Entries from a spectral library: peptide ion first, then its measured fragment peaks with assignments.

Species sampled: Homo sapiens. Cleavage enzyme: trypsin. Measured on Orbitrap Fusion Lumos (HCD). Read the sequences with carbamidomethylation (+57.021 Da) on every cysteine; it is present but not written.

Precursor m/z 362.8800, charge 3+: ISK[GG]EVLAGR
<peaks>
104.45 ... 8
119.38 ... 10
129.10 ... 19
144.41 ... 12
175.12 ... 45 = y1
178.21 ... 100
178.23 ... 33
182.56 ... 13
201.12 ... 17 = b2
215.11 ... 15 = y2-17
232.14 ... 15 = y2
303.18 ... 60 = y3
312.81 ... 16
313.69 ... 15 = y6-18^2
315.80 ... 15
329.94 ... 15
416.26 ... 40 = y4
515.33 ... 18 = y5
529.31 ... 21
626.36 ... 17 = y6-18
644.38 ... 19 = y6
</peaks>
Match confidence: very strong, 99%

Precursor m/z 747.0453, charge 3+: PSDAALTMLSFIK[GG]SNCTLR
<peaks>
157.10 ... 9 = a2
174.57 ... 8
175.12 ... 19 = y1
178.21 ... 95
178.23 ... 16
184.58 ... 10
187.93 ... 9
195.78 ... 10
196.73 ... 11
233.09 ... 13
300.12 ... 19 = b3
312.03 ... 12
318.18 ... 17
371.15 ... 17 = b4
442.19 ... 17 = b5
458.27 ... 16
488.24 ... 10 = y7-17^2
496.76 ... 11 = y7^2
549.29 ... 14 = y4
553.29 ... 12 = y8^2
553.80 ... 13 = y8^2 13C
555.28 ... 22 = b6
613.36 ... 14
638.32 ... 20 = b7-18
656.32 ... 16 = b7
663.32 ... 26 = y5
674.28 ... 16
719.30 ... 17
750.36 ... 77 = y6
769.34 ... 21 = b8-18
787.37 ... 17 = b8
843.44 ... 13
914.52 ... 15
915.52 ... 22
970.49 ... 12 = y16^2
992.50 ... 100 = y7
1004.92 ... 12
1028.60 ... 15
1105.57 ... 38 = y8
1252.63 ... 23 = y9
1253.65 ... 27
1339.68 ... 55 = y10
1341.66 ... 17
1453.78 ... 12
1585.80 ... 14
1632.96 ... 11
</peaks>
Match confidence: very strong, 99%

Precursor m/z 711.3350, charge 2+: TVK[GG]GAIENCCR
<peaks>
132.02 ... 6
141.95 ... 7
149.51 ... 7
173.13 ... 18 = a2
178.21 ... 99
232.66 ... 9
247.09 ... 9
371.21 ... 15 = internal-K[GG]GA
430.35 ... 10
443.26 ... 23 = b3
554.25 ... 10
554.76 ... 14
582.76 ... 10
609.22 ... 11 = y4
611.28 ... 60 = y9^2
654.31 ... 16
681.67 ... 12
684.40 ... 10 = b6
738.26 ... 15 = y5
851.35 ... 24 = y6
922.39 ... 21 = y7
979.41 ... 100 = y8
1221.56 ... 27 = y9
</peaks>
Match confidence: very strong, 99%